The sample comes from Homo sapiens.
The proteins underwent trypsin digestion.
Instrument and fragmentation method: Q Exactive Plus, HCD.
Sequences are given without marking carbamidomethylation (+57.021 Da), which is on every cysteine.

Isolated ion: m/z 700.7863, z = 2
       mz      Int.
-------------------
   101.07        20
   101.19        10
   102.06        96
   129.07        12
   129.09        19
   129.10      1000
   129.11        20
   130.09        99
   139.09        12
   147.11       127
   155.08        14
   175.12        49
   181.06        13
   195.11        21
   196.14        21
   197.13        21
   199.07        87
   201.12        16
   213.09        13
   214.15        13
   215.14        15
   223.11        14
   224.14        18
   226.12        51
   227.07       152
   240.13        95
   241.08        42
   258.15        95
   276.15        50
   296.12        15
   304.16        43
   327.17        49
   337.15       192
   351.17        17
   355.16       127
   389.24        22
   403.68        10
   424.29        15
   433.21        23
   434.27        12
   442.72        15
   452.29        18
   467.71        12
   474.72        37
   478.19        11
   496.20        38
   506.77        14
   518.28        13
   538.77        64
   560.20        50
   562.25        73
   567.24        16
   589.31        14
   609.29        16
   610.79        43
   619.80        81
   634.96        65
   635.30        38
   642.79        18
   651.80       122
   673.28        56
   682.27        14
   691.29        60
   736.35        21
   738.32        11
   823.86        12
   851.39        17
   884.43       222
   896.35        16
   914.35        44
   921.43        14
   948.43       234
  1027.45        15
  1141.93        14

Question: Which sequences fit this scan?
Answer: (+42.01)-S(+79.97)DKPDM(+15.99)AEIEK
Estimated confidence: 99%

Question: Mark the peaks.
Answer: y1 (147.11), y2 (276.15), y3 (389.24), y4 (518.28), y5 (589.31), y6 (736.35), y7 (851.39), y8 (948.43), y8++ (474.72), y9++ (538.77), y1-H2O (129.10), y1-NH3 (130.09), y2-H2O (258.15), y8-CH4SO (884.43), y8-CH4SO++ (442.72), y9-CH4SO++ (506.77), b2-H3PO4 (227.07), b3-H3PO4 (355.16), b5-H3PO4 (567.24), b8-H3PO4 (914.35), b9-H3PO4 (1027.45), precursor-H3PO4++ (651.80), internal PDM(+15.99)AE (560.20), internal PDM(+15.99)AEI (673.28), immonium E (102.06)

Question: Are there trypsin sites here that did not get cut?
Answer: There are none.

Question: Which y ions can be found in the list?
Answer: y1, y2, y3, y4, y5, y6, y7, y8 and y9.

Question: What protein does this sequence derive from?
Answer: Thymosin beta-4 (TMSB4X, P62328), residues 2 to 12.